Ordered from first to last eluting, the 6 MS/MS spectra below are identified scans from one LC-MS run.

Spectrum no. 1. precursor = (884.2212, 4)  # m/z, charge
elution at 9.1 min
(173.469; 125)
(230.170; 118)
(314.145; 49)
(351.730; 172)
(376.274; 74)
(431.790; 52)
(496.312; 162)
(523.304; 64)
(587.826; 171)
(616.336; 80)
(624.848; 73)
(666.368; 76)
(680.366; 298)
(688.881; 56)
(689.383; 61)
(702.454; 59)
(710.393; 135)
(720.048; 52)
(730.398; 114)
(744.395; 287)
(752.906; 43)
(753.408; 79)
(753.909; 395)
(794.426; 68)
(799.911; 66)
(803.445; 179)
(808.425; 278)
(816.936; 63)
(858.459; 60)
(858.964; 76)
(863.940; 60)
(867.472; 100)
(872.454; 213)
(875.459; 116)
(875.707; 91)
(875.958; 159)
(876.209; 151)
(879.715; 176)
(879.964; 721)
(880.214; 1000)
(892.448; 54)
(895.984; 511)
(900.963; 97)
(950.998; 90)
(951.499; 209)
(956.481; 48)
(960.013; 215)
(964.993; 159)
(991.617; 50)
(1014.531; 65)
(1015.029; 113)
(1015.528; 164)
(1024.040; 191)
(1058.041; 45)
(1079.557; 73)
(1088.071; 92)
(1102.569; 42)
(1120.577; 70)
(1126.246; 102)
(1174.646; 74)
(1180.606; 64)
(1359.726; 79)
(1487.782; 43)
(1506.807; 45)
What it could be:
1) [+229.1629]-K[+229.1629]DNAGTEGQQQQGQVSGQQDEK[+229.1629]EK[+229.1629] (confidence 0.99)
Mods: a TMT 6/10/11-plex tag on the N-terminus, a TMT 6/10/11-plex tag on K1, a TMT 6/10/11-plex tag on K22 and a TMT 6/10/11-plex tag on K24 | Molecular formula: C135[13C]16H249N39[15N]4O53 | Intensity explained: 81% | Source protein: mRNA 3'-end-processing protein (CTHT_0059230, G0SD77) | Location: 218-241 | Measured neutral mass: 3532.856 Da | Residues the ladder does not order: K1-D2, N3-T6, G17-D20, K22-E23
Peak identities: {"whole tag": 230.170, "internal GQQ": 314.145, "b2^2": 351.730, "y1": 376.274, "y3^2": 431.790, "y4^2": 496.312, "b6^2": 523.304, "b7^2": 587.826, "b8^2": 616.336, "b9^2": 680.366, "b2": 702.454, "y8^2": 710.393, "b10^2": 744.395, "y9^2": 753.909, "b11-NH3^2": 799.911, "y10^2": 803.445, "b11^2": 808.425, "y11-NH3^2": 858.964, "b12-NH3^2": 863.940, "y11^2": 867.472, "b12^2": 872.454, "precursor-H2O^4": 879.715, "precursor-NH3^4": 879.964, "precursor-NH3^4+i": 880.214, "b13-NH3^2": 892.448, "y12^2": 895.984, "b13^2": 900.963, "y13-NH3^2": 951.499, "b14-NH3^2": 956.481, "y13^2": 960.013, "b14^2": 964.993, "y4": 991.617, "b15^2": 1014.531, "y14-H2O^2": 1015.029, "y14-NH3^2": 1015.528, "y14^2": 1024.040, "b16^2": 1058.041, "y15-NH3^2": 1079.557, "y15^2": 1088.071, "b7": 1174.646, "y17^2": 1180.606, "b9": 1359.726, "b10": 1487.782, "y9": 1506.807}

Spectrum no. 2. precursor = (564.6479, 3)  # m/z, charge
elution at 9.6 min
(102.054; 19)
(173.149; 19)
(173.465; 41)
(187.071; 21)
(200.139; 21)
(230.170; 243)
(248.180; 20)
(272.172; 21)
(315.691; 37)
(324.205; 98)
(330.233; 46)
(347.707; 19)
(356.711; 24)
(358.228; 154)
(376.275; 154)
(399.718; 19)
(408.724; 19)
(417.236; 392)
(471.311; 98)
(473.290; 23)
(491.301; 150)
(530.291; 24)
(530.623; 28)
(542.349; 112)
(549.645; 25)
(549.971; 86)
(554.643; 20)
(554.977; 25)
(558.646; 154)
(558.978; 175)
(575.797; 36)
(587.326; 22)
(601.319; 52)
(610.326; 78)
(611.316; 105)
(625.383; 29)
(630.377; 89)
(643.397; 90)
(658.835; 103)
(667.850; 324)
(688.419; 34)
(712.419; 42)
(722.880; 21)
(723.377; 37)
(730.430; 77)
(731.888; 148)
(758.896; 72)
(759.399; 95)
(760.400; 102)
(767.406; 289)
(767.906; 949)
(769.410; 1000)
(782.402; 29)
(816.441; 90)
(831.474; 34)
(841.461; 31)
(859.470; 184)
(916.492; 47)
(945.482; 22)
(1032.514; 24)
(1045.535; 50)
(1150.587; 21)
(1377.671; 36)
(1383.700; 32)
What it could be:
1) [+229.1629]-QLATSEGERDK[+229.1629] (confidence 0.99)
Mods: a TMT 6/10/11-plex tag on the N-terminus and a TMT 6/10/11-plex tag on K11 | Molecular formula: C65[13C]8H124N18[15N]2O25 | Intensity explained: 45% | Source protein: Putative calcium ion binding protein (CTHT_0015240, G0S1Y0) | Location: 669-679 | Measured neutral mass: 1690.922 Da | Residues the ladder does not order: none
Peak identities: {"Imm-E": 102.054, "internal EG": 187.071, "whole tag": 230.170, "y3-NH3^2": 315.691, "y3^2": 324.205, "a1": 330.233, "b1": 358.228, "y1": 376.275, "y5-NH3^2": 408.724, "y5^2": 417.236, "b2": 471.311, "y2-H2O": 473.290, "y2": 491.301, "b3": 542.349, "precursor-H2O^3": 558.646, "precursor-H2O^3+i": 558.978, "y8^2": 575.797, "b9^2": 601.319, "y9^2": 611.316, "b4-H2O": 625.383, "y3-NH3": 630.377, "b4": 643.397, "b10^2": 658.835, "b5-H2O": 712.419, "b5": 730.430, "y5-NH3": 816.441, "a6": 831.474, "b6-H2O": 841.461, "b6": 859.470, "b7": 916.492, "y6-NH3": 945.482, "y7-NH3": 1032.514, "b8": 1045.535, "y8": 1150.587}

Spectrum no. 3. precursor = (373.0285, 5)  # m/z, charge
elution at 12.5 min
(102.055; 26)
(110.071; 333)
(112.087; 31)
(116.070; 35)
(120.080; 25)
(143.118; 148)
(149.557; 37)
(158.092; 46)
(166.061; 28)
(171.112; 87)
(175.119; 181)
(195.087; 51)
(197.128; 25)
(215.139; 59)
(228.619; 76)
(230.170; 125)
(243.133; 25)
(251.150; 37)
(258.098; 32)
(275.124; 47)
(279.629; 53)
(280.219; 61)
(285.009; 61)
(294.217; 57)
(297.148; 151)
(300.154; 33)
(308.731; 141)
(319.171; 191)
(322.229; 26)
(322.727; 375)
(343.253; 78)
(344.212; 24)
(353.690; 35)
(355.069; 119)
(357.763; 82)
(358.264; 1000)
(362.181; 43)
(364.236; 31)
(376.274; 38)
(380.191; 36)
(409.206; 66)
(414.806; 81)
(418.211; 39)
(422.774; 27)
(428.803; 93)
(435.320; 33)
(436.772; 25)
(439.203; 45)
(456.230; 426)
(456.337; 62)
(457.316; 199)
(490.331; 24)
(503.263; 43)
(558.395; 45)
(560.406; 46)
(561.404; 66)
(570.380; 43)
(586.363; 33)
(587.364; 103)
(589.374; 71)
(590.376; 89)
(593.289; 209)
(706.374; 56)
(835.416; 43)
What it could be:
1) [+229.1629]-K[+229.1629]GVIGLEIHHGSR (confidence 0.99)
Mods: a TMT 6/10/11-plex tag on the N-terminus and a TMT 6/10/11-plex tag on K1 | Molecular formula: C77[13C]8H143N23[15N]2O21 | Intensity explained: 56% | Source protein: 60S ribosomal protein l9-like protein (CTHT_0009740, G0S0E5) | Location: 87-99 | Measured neutral mass: 1860.106 Da | Residues the ladder does not order: V3-I4, G11-S12
Peak identities: {"Imm-E": 102.055, "Imm-H": 110.071, "Imm-R-NH3": 112.087, "internal IG-CO": 143.118, "y1-NH3": 158.092, "internal IG": 171.112, "y1": 175.119, "internal HG": 195.087, "internal LE-CO": 215.139, "y4^2": 228.619, "whole tag": 230.170, "internal LE": 243.133, "internal IH": 251.150, "internal HH": 275.124, "b1^2": 294.217, "y5^2": 297.148, "internal GLE": 300.154, "y3": 319.171, "b2^2": 322.727, "y6^2": 353.690, "internal EIH-H2O": 362.181, "internal EIH": 380.191, "y7-H2O^2": 409.206, "y7^2": 418.211, "b4^2": 428.803, "y4-NH3": 439.203, "y4": 456.230, "b5^2": 457.316, "y9^2": 503.263, "y5": 593.289, "y6": 706.374, "y7": 835.416}

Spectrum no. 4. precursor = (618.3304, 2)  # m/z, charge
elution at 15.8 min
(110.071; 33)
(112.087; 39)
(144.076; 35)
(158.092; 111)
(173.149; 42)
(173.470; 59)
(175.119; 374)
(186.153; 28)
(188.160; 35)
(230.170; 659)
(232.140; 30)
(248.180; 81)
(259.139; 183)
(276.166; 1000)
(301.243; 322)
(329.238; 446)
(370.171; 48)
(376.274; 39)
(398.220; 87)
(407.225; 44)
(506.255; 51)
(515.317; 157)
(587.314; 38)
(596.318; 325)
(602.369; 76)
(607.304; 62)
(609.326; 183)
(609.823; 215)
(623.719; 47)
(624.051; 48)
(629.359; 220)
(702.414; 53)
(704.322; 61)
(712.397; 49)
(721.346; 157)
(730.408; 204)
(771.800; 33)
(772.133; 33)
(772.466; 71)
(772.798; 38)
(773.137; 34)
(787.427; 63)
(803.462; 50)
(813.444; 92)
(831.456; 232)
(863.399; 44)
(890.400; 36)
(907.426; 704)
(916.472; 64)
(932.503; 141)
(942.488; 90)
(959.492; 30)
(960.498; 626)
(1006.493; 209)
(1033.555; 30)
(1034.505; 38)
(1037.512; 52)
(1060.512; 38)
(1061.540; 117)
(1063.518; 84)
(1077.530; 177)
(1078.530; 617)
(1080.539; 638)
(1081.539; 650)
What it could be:
1) [+229.1629]-VWNTTETR (confidence 0.99)
Mods: a TMT 6/10/11-plex tag on the N-terminus | Molecular formula: C51[13C]4H87N14[15N]O17 | Intensity explained: 62% | Source protein: Uncharacterized protein (CTHT_0017570, G0S2K7) | Location: 89-96 | Measured neutral mass: 1234.646 Da | Residues the ladder does not order: none
Peak identities: {"Imm-R-NH3": 112.087, "y1-NH3": 158.092, "y1": 175.119, "whole tag": 230.170, "y2-NH3": 259.139, "y2": 276.166, "a1": 301.243, "b1": 329.238, "y4": 506.255, "b2": 515.317, "y5": 607.304, "precursor-H2O^2": 609.326, "precursor-NH3^2": 609.823, "b3": 629.359, "a4": 702.414, "y6-NH3": 704.322, "b4-H2O": 712.397, "y6": 721.346, "b4": 730.408, "a5": 803.462, "b5-H2O": 813.444, "b5": 831.456, "y7-NH3": 890.400, "y7": 907.426, "a6": 932.503, "b6-H2O": 942.488, "b6": 960.498, "a7": 1033.555, "b7": 1061.540}

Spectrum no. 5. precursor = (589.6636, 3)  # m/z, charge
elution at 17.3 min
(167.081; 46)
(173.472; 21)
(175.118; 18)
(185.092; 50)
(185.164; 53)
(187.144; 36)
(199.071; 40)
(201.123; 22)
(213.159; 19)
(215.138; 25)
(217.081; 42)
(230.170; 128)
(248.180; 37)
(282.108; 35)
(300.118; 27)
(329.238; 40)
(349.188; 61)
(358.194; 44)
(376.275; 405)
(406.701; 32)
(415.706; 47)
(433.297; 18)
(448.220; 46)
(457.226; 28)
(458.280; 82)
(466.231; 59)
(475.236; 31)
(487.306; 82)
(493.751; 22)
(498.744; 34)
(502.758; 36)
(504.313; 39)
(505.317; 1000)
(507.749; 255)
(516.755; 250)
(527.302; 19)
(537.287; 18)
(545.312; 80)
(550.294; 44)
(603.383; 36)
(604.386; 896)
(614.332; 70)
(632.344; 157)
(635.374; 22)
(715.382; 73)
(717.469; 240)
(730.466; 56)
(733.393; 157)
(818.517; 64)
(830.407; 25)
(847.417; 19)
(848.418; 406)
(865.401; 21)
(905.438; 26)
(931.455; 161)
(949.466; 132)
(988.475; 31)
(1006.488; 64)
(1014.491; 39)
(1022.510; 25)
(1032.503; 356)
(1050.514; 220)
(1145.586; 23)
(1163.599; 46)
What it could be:
1) [+229.1629]-VESSTDTTLVEK[+229.1629] (confidence 0.99)
Mods: a TMT 6/10/11-plex tag on the N-terminus and a TMT 6/10/11-plex tag on K12 | Molecular formula: C70[13C]8H133N15[15N]2O28 | Intensity explained: 75% | Source protein: Major facilitator superfamily (MFS) profile domain-containing protein (CTHT_0011830, G0S0Z9) | Location: 219-230 | Measured neutral mass: 1765.969 Da | Residues the ladder does not order: none
Peak identities: {"internal LV-CO": 185.164, "internal TL-CO": 187.144, "internal ES-H2O": 199.071, "internal LV": 213.159, "internal TL": 215.138, "internal ES": 217.081, "whole tag": 230.170, "b1": 329.238, "y1": 376.275, "b2": 458.280, "y2-H2O": 487.306, "y2": 505.317, "b3-H2O": 527.302, "b3": 545.312, "y3": 604.386, "b4-H2O": 614.332, "b4": 632.344, "b5-H2O": 715.382, "y4": 717.469, "b5": 733.393, "y5": 818.517, "b6-H2O": 830.407, "b6": 848.418, "b7-H2O": 931.455, "b7": 949.466, "b8-H2O": 1032.503, "b8": 1050.514, "b9-H2O": 1145.586, "b9": 1163.599}

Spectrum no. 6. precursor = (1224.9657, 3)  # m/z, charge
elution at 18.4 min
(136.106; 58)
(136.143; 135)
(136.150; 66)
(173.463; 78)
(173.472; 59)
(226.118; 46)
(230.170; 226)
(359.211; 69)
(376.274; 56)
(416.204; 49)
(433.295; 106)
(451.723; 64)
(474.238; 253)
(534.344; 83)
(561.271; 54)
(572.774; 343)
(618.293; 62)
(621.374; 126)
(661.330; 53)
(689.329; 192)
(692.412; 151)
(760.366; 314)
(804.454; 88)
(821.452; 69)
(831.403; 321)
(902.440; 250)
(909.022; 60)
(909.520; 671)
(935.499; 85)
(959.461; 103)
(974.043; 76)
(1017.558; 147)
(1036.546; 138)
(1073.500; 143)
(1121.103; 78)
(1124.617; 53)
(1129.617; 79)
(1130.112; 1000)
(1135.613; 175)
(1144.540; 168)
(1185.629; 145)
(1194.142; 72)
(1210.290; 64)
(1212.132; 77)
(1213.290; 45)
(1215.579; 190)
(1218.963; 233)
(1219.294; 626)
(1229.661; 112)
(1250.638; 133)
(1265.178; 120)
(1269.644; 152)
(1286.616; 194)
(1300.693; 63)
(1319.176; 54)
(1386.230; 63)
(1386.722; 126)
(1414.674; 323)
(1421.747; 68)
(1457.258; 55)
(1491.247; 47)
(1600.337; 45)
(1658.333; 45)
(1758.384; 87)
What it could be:
1) [+229.1629]-EDSGAAAAGNAAAQPQSEPLK[+229.1629]DVTNEASTGK[+229.1629] (confidence 0.99)
Mods: a TMT 6/10/11-plex tag on the N-terminus, a TMT 6/10/11-plex tag on K21 and a TMT 6/10/11-plex tag on K31 | Molecular formula: C145[13C]12H257N40[15N]3O57 | Intensity explained: 86% | Source protein: RRM domain-containing protein (CTHT_0034440, G0S6C7) | Location: 183-213 | Measured neutral mass: 3671.875 Da | Residues the ladder does not order: P15-Q16, P19-L20
Peak identities: {"internal QP": 226.118, "whole tag": 230.170, "b1": 359.211, "y1": 376.274, "y2": 433.295, "b2": 474.238, "y3": 534.344, "b3": 561.271, "b4": 618.293, "y4": 621.374, "a5": 661.330, "b5": 689.329, "y5": 692.412, "b6": 760.366, "y11^2": 804.454, "y6": 821.452, "b7": 831.403, "b8": 902.440, "y13^2": 909.520, "y7": 935.499, "b9": 959.461, "y14^2": 974.043, "y15^2": 1017.558, "y8": 1036.546, "b10": 1073.500, "y17-H2O^2": 1121.103, "y17^2": 1130.112, "y9": 1135.613, "b11": 1144.540, "y18-NH3^2": 1185.629, "y18^2": 1194.142, "b21^2": 1212.132, "b12": 1215.579, "precursor-H2O^3": 1218.963, "precursor-NH3^3": 1219.294, "y19^2": 1229.661, "y10": 1250.638, "y20^2": 1265.178, "b22^2": 1269.644, "b13": 1286.616, "y21^2": 1300.693, "b23^2": 1319.176, "y23^2": 1386.230, "y23^2+i": 1386.722, "b14": 1414.674, "y24^2": 1421.747, "y25^2": 1457.258, "b26^2": 1491.247, "y29^2": 1600.337}

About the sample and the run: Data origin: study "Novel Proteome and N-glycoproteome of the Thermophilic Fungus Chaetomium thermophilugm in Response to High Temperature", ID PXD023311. In terms of species, the sample is from Thermochaetoides thermophila. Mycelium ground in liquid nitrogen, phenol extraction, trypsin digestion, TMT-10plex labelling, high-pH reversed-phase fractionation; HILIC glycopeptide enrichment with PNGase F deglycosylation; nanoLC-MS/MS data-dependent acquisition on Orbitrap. Experimental condition: strain: CGMCC 3.17990; material: mycelium; medium: CCM medium; time: 3 days growth; temperature: 30, 50 and 55 °C mixed in one TMT set; fraction: 7. The digest was prepared with trypsin. Spectra from Q Exactive Plus, fragmentation method HCD.